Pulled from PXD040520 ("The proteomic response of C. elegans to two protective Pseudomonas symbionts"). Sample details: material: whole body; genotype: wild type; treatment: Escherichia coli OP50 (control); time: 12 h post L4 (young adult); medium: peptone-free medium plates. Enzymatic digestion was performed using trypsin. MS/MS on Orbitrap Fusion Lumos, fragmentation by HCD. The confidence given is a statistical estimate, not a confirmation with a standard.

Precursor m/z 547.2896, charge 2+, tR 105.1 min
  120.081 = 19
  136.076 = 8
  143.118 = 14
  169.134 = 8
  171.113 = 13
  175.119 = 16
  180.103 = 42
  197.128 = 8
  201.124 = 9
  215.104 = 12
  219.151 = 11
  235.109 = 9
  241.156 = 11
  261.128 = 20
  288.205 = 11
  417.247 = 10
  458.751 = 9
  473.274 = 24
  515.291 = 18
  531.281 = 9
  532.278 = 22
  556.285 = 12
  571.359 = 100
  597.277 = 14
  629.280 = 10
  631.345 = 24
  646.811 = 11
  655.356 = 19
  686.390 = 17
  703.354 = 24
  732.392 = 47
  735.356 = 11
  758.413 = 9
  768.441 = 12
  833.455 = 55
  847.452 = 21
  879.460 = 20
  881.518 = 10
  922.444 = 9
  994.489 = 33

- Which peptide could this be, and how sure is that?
  LM(ox)FDPVSIR (99%)

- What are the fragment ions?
  y5	571.359
y7	833.455
b2	261.128
Imm-F	120.081
prec-CH4SO^2	515.291
y6	686.390
y1	175.119
y2	288.205
b2-CH4SO	197.128

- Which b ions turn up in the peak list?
  b2.

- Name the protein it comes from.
  Putative aminopeptidase-2 (T16G12.1, Q22531), residues 1051 to 1059.